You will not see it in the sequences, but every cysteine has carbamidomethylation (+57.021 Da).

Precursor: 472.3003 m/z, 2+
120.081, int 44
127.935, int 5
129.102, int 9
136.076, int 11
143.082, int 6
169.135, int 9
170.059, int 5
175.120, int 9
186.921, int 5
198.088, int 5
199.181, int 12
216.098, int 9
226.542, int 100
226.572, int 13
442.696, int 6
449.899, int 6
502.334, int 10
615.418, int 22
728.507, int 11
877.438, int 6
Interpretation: NTILITLR
ID confidence: 0.99
Mods: none; Calculated monoisotopic mass: 942.5862 Da; Mass error: -0.2 ppm; Backbone bonds with an ion: 4 of 7; Protein match: DUF862-domain-containing protein (FOMPIDRAFT_1025353, S8DVA1); Residues: 492-499; Residues the ladder does not order: N1-T2, I5-L7
Interpreted peaks: 175.12 y1 | 502.33 y4 | 615.42 y5 | 728.51 y6 | 216.10 b2 | 198.09 b2-H2O

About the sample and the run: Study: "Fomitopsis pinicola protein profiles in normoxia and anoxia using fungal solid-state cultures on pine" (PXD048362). Biological source: Fomitopsis pinicola. The sample was digested using trypsin. Mass spectrometer used: Orbitrap Exploris 480.